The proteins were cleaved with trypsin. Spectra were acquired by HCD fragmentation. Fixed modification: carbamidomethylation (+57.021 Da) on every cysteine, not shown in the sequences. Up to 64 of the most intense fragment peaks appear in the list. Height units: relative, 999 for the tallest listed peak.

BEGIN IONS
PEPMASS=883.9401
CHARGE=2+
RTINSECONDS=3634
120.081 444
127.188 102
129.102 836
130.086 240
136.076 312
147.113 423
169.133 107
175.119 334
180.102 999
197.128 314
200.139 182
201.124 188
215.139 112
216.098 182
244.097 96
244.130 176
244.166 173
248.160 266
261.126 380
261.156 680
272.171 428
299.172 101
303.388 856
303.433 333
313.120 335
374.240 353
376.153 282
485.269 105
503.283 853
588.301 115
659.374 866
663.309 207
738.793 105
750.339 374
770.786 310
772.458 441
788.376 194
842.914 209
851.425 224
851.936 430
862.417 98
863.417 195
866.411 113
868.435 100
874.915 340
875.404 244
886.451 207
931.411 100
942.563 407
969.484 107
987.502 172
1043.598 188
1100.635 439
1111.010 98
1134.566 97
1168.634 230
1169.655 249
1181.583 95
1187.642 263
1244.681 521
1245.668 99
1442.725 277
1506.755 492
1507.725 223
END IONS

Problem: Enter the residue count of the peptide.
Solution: A total of 17 residues.

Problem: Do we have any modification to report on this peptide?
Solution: Reportable modification: yes; oxidation on M2 and oxidation on M4.

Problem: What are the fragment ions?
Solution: 129.102: y1-H2O | 130.086: y1-NH3 | 147.113: y1 | 197.128: b2-CH4SO | 216.098: int(GTG) | 244.130: y2-NH3 | 261.126: b2 | 261.156: y2 | 374.240: y3 | 376.153: b3 | 485.269: y4-H2O | 503.283: y4 | 659.374: y6 | 772.458: y7 | 851.936: parent-CH4SO++ | 942.563: y9 | 1043.598: y10 | 1100.635: y11 | 1169.655: y12-H2O | 1244.681: y13 | 1442.725: b15-CH4SO | 1506.755: y15

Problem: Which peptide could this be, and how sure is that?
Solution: IM(+15.99)DM(+15.99)GSGTGLLGVELNK
Reliability: very high, 99%
Competing matches: n/a

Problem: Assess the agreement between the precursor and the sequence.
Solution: By calculation the m/z is 883.9368, which means an error of +3.7 ppm.

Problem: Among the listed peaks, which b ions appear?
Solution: b2 and b3.

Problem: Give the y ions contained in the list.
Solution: y1, y2, y3, y4, y6, y7, y9, y10, y11, y13 and y15.